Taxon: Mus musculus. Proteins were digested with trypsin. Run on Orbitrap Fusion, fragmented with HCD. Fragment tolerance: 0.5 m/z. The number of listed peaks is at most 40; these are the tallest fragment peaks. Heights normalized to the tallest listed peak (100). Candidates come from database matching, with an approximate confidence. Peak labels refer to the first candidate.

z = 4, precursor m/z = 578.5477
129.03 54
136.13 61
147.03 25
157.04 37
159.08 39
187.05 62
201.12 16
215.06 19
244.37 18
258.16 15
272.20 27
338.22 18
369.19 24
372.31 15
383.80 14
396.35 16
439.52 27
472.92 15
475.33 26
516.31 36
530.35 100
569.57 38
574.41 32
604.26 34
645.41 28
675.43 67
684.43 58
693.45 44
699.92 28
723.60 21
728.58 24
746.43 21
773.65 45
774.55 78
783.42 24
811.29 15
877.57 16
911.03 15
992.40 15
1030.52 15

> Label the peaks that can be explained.
147.03 y1
475.33 y4
604.26 y5
675.43 y6
338.22 y6(2+)
746.43 y7
472.92 y9(2+)
272.20 b2
369.19 b3
1030.52 b9
684.43 b12(2+)
783.42 b14(2+)
258.16 y2-H2O
774.55 b14-H2O(2+)
129.03 a1 or y1-H2O
516.31 b4 or y10(2+)
574.41 precursor-H2O(4+)

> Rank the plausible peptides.
- RDPFQESGLHLSPTAAEAKEK, confident

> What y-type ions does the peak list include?
y1, y4, y5, y6, y7 and y9.

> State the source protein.
Na(+)/H(+) exchange regulatory cofactor NHE-RF2 (Nherf2, Q9JHL1), residues 292 to 312.